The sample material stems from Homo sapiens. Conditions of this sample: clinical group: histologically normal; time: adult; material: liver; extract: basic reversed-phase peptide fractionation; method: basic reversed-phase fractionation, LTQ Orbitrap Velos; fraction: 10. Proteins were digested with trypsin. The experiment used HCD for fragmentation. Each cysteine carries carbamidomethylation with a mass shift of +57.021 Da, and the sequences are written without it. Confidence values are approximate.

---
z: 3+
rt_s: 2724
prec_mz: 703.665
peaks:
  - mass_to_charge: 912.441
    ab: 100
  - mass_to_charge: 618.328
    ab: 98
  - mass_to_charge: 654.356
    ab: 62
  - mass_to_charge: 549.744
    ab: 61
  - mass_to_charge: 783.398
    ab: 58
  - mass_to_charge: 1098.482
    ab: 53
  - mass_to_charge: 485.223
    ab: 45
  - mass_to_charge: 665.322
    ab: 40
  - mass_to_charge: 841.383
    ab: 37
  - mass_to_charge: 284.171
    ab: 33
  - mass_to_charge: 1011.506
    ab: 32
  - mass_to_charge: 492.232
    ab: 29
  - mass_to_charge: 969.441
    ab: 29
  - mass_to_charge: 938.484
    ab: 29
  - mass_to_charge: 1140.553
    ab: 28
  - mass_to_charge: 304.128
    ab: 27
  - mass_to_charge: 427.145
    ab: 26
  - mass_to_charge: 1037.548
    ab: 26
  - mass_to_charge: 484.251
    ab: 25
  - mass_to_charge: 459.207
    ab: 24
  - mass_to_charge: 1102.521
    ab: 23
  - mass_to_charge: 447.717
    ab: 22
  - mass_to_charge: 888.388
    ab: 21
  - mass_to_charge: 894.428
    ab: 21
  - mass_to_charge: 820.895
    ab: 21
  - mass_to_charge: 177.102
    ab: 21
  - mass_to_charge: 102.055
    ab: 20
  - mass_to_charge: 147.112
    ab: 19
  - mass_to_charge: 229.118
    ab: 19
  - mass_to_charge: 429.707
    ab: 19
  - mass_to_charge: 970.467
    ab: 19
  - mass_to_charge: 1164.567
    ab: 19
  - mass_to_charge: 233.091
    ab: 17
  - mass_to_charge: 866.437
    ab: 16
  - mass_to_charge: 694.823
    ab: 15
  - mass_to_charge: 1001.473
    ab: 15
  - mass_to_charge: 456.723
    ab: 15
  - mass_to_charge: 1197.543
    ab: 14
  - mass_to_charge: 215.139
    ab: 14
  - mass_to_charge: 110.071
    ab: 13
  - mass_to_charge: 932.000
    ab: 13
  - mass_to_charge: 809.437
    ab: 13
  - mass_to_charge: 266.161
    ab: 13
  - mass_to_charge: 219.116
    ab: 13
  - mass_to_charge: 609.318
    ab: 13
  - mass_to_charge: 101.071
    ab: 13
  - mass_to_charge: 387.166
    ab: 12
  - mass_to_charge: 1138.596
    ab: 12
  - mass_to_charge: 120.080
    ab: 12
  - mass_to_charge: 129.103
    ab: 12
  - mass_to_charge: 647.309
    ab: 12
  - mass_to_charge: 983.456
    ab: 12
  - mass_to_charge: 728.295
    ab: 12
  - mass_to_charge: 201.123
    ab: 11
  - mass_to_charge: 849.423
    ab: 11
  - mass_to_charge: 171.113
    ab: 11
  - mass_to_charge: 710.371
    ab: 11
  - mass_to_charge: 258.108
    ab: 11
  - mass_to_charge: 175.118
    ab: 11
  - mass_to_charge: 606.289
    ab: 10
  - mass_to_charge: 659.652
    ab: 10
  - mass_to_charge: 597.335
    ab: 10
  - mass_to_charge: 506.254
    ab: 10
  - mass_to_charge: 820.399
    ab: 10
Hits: {"DPGGHYTLQEVEEGLAQ[Deamidated]HK": 0.99}
Monoisotopic mass: 2107.9811 Da
Matched intensity: 57%
Cleavages seen: 12 of 18
Source protein: Alanine--glyoxylate aminotransferase (AGXT, P21549)
Residues: 129-147
Precursor neutral mass: 2107.973 Da
Order not fixed by the main ion series: P2-T7, A16-Q17
Annotated peaks:
- 101.071: imm Q
- 102.055: imm E
- 110.071: imm H
- 129.103: y1-H2O
- 147.112: y1
- 171.113: internal GL
- 201.123: internal EV-CO
- 215.139: internal TL
- 229.118: internal EV
- 258.108: internal QE
- 266.161: y2-H2O
- 284.171: y2
- 447.717: y8-H2O^2
- 456.723: y8^2
- 484.251: y4
- 485.223: b9^2
- 506.254: y9^2
- 549.744: b10^2
- 597.335: y5
- 654.356: y6
- 665.322: y18^3
- 728.295: b7
- 783.398: y7
- 841.383: b8
- 894.428: y8-H2O
- 912.441: y8
- 969.441: b9
- 1011.506: y9
- 1098.482: b10
- 1140.553: y10
- 1197.543: b11